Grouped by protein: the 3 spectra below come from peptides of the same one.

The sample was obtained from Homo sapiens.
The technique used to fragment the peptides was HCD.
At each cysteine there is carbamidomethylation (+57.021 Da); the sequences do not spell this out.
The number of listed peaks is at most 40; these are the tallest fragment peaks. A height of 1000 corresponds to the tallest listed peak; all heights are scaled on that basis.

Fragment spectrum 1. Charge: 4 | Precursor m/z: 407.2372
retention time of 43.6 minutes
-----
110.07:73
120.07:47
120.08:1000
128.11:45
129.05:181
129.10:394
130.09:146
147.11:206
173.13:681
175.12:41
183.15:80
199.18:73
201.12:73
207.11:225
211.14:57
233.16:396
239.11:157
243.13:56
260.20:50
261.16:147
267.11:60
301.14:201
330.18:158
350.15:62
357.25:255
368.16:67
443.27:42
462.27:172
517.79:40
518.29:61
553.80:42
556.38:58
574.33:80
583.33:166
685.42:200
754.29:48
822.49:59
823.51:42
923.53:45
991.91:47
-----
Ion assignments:
y1 +K: 147.11
y2 +L: 260.20
y3 +P: 357.25
y5 +AK: 556.38
y6 +E: 685.42
y7 +H: 822.49
y8 +T: 923.53
y8++: 462.27
y10++ +IE: 583.33
b2 +LF: 261.16
y1-H2O: 129.10
y1-NH3: 130.09
y9-H2O++: 517.79
y10-H2O++: 574.33
b3-H2O: 330.18
b4-H2O: 443.27
a2: 233.16
internal-SL-CO: 173.13
internal-PL-CO: 183.15
internal-SL: 201.12
internal-PL: 211.14
internal-TH: 239.11
internal-IE: 243.13
internal-HE: 267.11
internal-ETH-H2O: 350.15
internal-ETH: 368.16
imm H: 110.07
imm F: 120.08
Best hit: LFSLIETHEAKPLK (0.99)

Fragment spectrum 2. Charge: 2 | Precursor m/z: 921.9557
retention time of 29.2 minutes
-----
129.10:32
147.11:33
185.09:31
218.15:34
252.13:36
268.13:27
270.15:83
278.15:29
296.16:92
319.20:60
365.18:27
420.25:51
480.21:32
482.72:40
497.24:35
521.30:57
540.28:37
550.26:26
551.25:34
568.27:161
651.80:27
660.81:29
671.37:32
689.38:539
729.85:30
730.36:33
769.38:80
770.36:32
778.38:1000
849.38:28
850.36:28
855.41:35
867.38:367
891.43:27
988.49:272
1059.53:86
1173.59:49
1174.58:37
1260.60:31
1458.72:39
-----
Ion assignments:
y1 +K: 147.11
y2 +A: 218.15
y3 +T: 319.20
y4 +T: 420.25
y5 +T: 521.30
y7 +PA: 689.38
y9 +SD: 891.43
y10 +P: 988.49
y11 +A: 1059.53
y13 +SN: 1260.60
y15 +PT: 1458.72
y15++: 729.85
y16++ +P: 778.38
b9: 855.41
y1-H2O: 129.10
y7-H2O: 671.37
y16-H2O++: 769.38
b3-H2O: 270.15
internal-PS: 185.09
internal-PPT-H2O: 278.15
internal-PPT: 296.16
internal-PPTSN: 497.24
internal-PPTSNA: 568.27
y15++ isotope: 730.36
Best hit: SSLPPTSNAPSDPATTTAK (0.99)

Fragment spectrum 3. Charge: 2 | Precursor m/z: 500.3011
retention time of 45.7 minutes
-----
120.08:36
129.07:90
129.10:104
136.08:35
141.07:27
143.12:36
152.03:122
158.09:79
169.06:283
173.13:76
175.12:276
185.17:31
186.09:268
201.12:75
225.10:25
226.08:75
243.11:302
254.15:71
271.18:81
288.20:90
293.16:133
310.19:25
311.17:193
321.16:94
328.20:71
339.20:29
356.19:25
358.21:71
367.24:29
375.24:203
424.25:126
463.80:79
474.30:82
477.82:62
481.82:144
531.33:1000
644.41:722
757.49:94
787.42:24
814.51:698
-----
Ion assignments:
y1 +R: 175.12
y2 +I: 288.20
y3 +S: 375.24
y4 +V: 474.30
y5 +G: 531.33
y6 +L: 644.41
y7 +L: 757.49
y8 +G: 814.51
b2 +GQ: 186.09
b3 +G: 243.11
b4 +L: 356.19
y2-NH3: 271.18
y3-NH3: 358.21
b2-NH3: 169.06
b3-H2O: 225.10
b3-NH3: 226.08
a2: 158.09
a4: 328.20
internal-SI-CO: 173.13
internal-SI: 201.12
Best hit: GQGLLGVSIR (0.99)

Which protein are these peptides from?
Golgi reassembly-stacking protein 2 (GORASP2, Q9H8Y8).

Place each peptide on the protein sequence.
GQGLLGVSIR (92-101), LFSLIETHEAKPLK (149-162), SSLPPTSNAPSDPATTTAK (385-403).

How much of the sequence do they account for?
43 of 452 residues; coverage 10%.